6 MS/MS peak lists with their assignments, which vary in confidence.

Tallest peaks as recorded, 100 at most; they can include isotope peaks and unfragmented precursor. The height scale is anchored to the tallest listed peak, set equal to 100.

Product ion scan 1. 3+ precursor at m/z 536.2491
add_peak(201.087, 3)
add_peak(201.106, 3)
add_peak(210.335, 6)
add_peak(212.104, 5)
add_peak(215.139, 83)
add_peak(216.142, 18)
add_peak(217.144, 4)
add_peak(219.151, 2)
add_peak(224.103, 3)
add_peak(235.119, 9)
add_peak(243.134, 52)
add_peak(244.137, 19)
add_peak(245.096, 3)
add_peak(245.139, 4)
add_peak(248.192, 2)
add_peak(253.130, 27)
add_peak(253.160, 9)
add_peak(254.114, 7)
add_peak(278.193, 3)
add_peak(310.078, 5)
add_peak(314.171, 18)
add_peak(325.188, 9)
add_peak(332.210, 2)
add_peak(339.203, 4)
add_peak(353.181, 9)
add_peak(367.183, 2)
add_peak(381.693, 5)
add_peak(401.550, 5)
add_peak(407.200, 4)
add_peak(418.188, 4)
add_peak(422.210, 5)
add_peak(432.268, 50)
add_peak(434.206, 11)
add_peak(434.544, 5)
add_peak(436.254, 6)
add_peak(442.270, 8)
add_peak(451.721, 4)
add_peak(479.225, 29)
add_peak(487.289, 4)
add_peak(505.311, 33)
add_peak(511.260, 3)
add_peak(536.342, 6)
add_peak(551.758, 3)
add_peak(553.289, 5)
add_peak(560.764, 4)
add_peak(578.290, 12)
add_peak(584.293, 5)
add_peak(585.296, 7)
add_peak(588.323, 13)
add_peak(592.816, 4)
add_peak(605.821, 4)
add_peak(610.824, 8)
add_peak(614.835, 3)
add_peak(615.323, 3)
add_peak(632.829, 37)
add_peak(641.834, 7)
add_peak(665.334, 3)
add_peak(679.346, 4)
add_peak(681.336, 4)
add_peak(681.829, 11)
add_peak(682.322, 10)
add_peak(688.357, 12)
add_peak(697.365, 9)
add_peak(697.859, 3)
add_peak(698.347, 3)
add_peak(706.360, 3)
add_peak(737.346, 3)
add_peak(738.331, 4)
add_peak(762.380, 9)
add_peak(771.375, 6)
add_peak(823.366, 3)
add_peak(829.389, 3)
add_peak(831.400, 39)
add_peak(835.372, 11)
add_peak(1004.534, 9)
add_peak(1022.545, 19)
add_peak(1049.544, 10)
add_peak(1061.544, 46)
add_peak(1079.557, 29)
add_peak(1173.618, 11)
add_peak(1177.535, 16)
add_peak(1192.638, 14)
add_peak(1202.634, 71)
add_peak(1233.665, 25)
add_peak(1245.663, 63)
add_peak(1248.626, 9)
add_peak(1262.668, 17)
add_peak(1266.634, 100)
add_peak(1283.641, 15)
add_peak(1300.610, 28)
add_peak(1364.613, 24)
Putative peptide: LEPM(ox)ETER(+6)S(ph)PGPR(+6) [0.98]
Identified fragments:
| m/z | ion |
|---|---|
| 1266.634 | y11-H3PO4 |
| 215.139 | a2 |
| 243.134 | b2 |
| 432.268 | y4 |
| 1300.610 | y11-CH4SO |
| 1364.613 | y11 |
| 244.137 | b2 M+1 |
| 1022.545 | y9-H3PO4 |
| 216.142 | a2 M+1 |
| 585.296 | y10-H3PO4²⁺ |
| 738.331 | y12-H2O²⁺ |
| 217.144 | a2 M+2 |
| 245.139 | b2 M+2 |
| 560.764 | y9²⁺ |
| 698.347 | y12-H3PO4²⁺ |
| 551.758 | y9-H2O²⁺ |
| 278.193 | y2 |
| 332.210 | y6-H3PO4²⁺ |

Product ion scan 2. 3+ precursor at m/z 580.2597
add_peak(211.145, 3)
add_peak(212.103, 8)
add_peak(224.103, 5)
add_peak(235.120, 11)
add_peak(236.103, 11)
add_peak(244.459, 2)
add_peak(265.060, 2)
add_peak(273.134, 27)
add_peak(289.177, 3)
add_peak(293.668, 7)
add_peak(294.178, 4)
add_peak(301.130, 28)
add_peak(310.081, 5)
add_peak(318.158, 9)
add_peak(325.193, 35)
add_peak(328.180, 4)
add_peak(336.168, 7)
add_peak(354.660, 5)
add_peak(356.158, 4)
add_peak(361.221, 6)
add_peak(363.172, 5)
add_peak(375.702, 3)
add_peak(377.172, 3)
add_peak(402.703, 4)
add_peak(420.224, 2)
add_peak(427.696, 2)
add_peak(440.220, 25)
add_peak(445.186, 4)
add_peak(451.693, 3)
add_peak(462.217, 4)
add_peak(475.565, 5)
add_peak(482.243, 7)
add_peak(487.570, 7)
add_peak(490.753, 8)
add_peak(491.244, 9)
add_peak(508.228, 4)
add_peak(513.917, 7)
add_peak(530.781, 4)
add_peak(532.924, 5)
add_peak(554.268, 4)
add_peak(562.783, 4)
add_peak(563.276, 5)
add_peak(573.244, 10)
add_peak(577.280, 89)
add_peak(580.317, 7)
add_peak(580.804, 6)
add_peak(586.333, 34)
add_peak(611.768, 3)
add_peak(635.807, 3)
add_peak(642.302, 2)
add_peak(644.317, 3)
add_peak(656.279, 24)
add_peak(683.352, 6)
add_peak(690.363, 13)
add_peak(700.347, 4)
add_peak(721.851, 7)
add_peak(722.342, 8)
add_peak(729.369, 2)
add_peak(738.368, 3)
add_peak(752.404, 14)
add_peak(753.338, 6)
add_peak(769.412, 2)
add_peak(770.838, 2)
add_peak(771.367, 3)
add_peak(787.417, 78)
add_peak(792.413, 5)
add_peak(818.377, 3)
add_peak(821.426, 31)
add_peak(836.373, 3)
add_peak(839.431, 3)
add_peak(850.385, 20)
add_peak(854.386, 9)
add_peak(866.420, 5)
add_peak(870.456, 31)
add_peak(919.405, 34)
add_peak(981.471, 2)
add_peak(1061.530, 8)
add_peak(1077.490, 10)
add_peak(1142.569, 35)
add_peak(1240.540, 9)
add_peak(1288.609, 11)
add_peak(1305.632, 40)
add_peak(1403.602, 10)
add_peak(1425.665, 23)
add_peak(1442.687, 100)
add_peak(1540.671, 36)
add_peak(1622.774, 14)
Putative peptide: TPHYGSQT(ph)PLHDGSR(+6) [0.85]; or TPHYGS(ph)QTPLHDGSR(+6) [0.10]
The doubt is over which residue is modified.
Identified fragments, taking the likeliest candidate:
| m/z | ion |
|---|---|
| 1442.687 | y13-H3PO4 |
| 577.280 | y5 |
| 787.417 | y7 |
| 1305.632 | y12-H3PO4 |
| 1540.671 | y13 |
| 325.193 | y3 |
| 1142.569 | y11-H3PO4 |
| 870.456 | y8-H3PO4 |
| 301.130 | internal HY |
| 273.134 | internal HY-CO |
| 440.220 | y4 |
| 690.363 | y6 |
| 235.120 | internal PH |
| 1403.602 | y12 |
| 318.158 | b3-H2O |
| 1240.540 | y11 |
| 854.386 | b8-H3PO4 |
| 212.103 | y4-NH3²⁺ |
| 721.851 | y13-H3PO4²⁺ |
| 336.168 | b3 |
| 753.338 | b7-H2O |
| 310.081 | internal QT(ph) |
| 445.186 | internal HYGS |
| 377.172 | b7-H2O²⁺ |
| 611.768 | y11-H2O²⁺ |
| 211.145 | internal PL |
| 770.838 | y13²⁺ |
| 427.696 | b8-H3PO4²⁺ |
| 769.412 | y7-H2O |

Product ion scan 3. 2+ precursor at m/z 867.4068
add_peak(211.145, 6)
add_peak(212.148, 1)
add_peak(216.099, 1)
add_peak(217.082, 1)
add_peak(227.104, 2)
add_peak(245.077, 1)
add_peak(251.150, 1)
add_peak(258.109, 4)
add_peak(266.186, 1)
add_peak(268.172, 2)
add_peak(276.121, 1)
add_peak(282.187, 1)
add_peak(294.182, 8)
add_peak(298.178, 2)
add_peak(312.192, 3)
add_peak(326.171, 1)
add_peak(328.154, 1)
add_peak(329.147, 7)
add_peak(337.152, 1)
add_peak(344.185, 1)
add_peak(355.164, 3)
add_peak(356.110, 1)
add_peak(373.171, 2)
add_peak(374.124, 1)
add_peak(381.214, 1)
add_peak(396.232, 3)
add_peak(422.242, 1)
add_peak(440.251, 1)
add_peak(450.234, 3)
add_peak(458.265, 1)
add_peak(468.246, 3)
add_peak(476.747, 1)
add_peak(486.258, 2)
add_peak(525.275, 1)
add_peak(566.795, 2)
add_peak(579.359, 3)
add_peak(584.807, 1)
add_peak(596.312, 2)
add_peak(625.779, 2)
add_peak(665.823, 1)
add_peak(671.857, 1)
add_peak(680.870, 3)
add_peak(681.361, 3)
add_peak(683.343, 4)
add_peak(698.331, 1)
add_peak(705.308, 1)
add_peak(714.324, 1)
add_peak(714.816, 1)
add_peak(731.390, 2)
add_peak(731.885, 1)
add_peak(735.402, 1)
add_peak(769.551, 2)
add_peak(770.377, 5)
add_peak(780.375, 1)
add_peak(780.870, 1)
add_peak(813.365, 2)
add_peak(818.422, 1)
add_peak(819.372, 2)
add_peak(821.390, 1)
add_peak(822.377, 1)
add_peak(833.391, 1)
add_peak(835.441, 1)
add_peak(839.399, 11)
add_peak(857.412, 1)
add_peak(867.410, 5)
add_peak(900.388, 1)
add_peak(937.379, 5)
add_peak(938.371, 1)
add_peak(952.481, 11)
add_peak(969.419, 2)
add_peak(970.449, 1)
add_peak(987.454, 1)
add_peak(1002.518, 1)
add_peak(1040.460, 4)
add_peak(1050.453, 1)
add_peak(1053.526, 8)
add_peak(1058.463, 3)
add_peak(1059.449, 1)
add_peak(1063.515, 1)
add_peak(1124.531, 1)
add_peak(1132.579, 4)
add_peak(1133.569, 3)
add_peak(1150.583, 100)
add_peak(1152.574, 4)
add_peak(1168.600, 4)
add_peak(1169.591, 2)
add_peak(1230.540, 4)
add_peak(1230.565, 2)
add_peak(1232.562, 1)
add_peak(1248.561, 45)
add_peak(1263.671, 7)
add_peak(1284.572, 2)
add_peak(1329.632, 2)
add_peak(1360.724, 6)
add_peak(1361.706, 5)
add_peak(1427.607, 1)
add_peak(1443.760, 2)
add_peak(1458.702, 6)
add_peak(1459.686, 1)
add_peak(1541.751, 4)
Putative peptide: SSTPLPTIS(ph)SSAENTR(+6) [0.98]
Identified fragments:
| m/z | ion |
|---|---|
| 1150.583 | y11-H3PO4 |
| 1248.561 | y11 |
| 952.481 | y9-H3PO4 |
| 839.399 | y8-H3PO4 |
| 1053.526 | y10-H3PO4 |
| 294.182 | internal TPL-H2O |
| 1263.671 | y12-H3PO4 |
| 1360.724 | y13-H3PO4 |
| 211.145 | internal PL |
| 1458.702 | y13 |
| 867.410 | precursor²⁺ |
| 770.377 | y7 |
| 937.379 | y8 |
| 683.343 | y6 |
| 1541.751 | y14-H2O |
| 258.109 | b3-H2O |
| 1230.540 | y11-H2O |
| 312.192 | internal TPL |
| 680.870 | y13-H3PO4²⁺ |
| 468.246 | b5-H2O |
| 355.164 | b4-H2O |
| 396.232 | y3 |
| 486.258 | b5 |
| 596.312 | y5 |
| 731.390 | y14-H3PO4²⁺ |
| 373.171 | b4 |
| 818.422 | precursor-H3PO4²⁺ |
| 780.375 | y14²⁺ |
| 525.275 | y4 |
| 1050.453 | y9 |
| 282.187 | y2 |
| 216.099 | internal NT |
| 276.121 | b3 |
| 731.885 | y14-H3PO4²⁺ M+1 |
| 458.265 | a5 |
| 780.870 | y14²⁺ M+1 |
| 476.747 | y9-H3PO4²⁺ |
| 212.148 | internal PL M+1 |

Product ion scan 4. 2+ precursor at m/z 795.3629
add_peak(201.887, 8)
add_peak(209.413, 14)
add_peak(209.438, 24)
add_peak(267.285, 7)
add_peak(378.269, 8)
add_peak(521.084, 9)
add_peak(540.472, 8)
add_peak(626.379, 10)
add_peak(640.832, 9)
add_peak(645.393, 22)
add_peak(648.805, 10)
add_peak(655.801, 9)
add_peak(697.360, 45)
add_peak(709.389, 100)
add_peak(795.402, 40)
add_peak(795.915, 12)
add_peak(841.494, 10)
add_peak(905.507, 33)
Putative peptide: SAQGSSS(ph)PVPSM(ox)VQK(+4) [0.35]; or SAQGS(ph)SSPVPSM(ox)VQK(+4) [0.10]; or SAQGSS(ph)SPVPSM(ox)VQK(+4) [0.10]
The doubt is over which residue is modified.
Identified fragments, taking the likeliest candidate:
| m/z | ion |
|---|---|
| 709.389 | y6 |
| 905.507 | y8 |
| 378.269 | y3 |

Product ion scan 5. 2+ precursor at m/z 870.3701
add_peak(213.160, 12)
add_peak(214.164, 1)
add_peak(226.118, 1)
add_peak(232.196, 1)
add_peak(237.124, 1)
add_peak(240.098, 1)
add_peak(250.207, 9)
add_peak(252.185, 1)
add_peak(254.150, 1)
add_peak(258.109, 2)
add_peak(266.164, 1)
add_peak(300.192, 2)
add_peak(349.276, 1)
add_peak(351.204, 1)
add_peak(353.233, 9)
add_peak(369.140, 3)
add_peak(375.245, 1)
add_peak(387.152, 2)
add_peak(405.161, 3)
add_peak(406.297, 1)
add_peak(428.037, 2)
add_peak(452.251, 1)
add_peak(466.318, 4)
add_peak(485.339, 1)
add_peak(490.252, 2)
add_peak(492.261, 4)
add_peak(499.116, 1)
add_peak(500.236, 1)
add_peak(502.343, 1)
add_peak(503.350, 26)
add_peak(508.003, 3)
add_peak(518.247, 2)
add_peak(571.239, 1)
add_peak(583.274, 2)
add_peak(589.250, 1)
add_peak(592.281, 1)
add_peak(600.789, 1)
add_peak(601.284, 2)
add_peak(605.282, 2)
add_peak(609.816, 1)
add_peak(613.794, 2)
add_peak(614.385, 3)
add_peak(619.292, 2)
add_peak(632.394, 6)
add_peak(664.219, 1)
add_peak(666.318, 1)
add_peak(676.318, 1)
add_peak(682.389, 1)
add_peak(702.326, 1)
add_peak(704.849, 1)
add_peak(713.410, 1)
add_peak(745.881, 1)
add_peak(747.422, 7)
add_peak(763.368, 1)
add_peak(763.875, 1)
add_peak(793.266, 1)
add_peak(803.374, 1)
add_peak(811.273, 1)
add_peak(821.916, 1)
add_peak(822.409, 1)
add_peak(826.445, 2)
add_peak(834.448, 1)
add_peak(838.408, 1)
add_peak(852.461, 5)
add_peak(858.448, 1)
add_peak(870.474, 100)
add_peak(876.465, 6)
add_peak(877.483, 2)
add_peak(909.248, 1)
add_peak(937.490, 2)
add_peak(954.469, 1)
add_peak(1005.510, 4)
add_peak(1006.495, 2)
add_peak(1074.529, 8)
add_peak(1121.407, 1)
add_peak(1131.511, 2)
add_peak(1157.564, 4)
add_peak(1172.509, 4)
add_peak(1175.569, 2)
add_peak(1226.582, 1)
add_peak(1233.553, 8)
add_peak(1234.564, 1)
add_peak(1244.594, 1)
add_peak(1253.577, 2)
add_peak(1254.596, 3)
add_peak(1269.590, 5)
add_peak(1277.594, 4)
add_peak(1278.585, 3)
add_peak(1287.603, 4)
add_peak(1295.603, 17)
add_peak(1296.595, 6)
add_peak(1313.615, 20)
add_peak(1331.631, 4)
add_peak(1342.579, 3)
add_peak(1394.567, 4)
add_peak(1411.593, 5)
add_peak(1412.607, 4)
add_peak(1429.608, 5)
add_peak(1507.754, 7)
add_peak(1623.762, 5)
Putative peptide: VLSS(ph)TS(ph)EEDEPGVVK(+4) [0.90]; or VLS(ph)STS(ph)EEDEPGVVK(+4) [0.05]
The doubt is over which residue is modified.
Identified fragments, taking the likeliest candidate:
| m/z | ion |
|---|---|
| 503.350 | y5 |
| 213.160 | b2 |
| 250.207 | y2 |
| 1074.529 | y10-H3PO4 |
| 747.422 | y7 |
| 632.394 | y6 |
| 876.465 | y8 |
| 1429.608 | y13-H3PO4 |
| 1172.509 | y10 |
| 1005.510 | y9 |
| 614.385 | y6-H2O |
| 1342.579 | y12-H3PO4 |
| 1175.569 | y11-H3PO4 |
| 300.192 | b3 |
| 406.297 | y4 |
| 254.150 | internal PGV |
| 214.164 | b2 M+1 |
| 858.448 | y8-H2O |
| 232.196 | y2-H2O |
| 349.276 | y3 |

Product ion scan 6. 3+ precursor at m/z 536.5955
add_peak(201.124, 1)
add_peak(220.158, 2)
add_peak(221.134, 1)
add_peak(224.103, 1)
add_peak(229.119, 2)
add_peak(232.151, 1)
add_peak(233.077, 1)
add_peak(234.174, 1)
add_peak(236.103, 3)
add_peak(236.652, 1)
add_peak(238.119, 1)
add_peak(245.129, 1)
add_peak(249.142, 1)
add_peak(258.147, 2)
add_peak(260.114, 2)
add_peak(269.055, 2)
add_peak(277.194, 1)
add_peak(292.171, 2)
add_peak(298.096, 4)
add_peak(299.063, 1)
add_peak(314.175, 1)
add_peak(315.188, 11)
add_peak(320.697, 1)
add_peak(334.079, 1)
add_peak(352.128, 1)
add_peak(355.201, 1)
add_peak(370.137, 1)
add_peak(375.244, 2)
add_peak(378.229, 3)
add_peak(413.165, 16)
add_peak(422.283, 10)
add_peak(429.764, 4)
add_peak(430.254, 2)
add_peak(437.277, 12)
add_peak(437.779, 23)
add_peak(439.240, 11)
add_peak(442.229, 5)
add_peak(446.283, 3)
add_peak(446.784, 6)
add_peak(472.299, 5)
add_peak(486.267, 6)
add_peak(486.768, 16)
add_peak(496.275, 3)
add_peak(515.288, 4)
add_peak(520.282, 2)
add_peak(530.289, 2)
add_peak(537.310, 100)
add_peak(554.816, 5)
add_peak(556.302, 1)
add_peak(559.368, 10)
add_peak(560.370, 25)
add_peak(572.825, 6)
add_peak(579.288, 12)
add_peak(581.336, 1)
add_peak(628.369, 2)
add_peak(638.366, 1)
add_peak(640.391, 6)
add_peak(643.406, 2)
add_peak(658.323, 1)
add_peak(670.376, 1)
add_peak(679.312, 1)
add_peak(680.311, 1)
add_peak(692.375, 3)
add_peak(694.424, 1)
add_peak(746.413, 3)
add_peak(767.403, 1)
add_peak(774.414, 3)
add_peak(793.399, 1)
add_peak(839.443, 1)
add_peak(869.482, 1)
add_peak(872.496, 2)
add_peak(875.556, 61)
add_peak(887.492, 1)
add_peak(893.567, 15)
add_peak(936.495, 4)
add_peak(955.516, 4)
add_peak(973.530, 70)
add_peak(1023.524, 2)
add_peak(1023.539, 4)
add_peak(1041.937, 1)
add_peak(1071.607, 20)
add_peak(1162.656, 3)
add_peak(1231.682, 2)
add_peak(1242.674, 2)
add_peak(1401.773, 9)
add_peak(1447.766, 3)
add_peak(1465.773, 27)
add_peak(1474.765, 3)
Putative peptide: TS(ph)PSK(+4)SPFLHSGM(ox)K(+4) [0.70]; or T(ph)SPSK(+4)SPFLHSGM(ox)K(+4) [0.20]
The doubt is over which residue is modified.
Identified fragments, taking the likeliest candidate:
| m/z | ion |
|---|---|
| 579.288 | y5 |
| 442.229 | y4 |
| 936.495 | y8 |
| 515.288 | y5-CH4SO |
| 378.229 | y4-CH4SO |
| 692.375 | y6 |
| 1242.674 | y11 |
| 872.496 | y8-CH4SO |
| 269.055 | b2 |
| 1023.524 | y9 |
| 355.201 | y3 |
| 670.376 | y12²⁺ |
| 839.443 | y7 |
| 234.174 | y2-CH4SO |

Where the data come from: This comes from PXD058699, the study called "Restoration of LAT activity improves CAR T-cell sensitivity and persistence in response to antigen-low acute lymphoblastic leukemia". This one is from Homo sapiens. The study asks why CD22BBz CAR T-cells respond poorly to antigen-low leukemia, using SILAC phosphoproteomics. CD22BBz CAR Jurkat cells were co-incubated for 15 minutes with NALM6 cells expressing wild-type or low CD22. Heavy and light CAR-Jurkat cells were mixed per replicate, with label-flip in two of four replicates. The digesting enzyme was trypsin. The instrument was Q Exactive HF-X. Processing: isotope clusters collapsed and converted to charge 1; other peaks left as measured.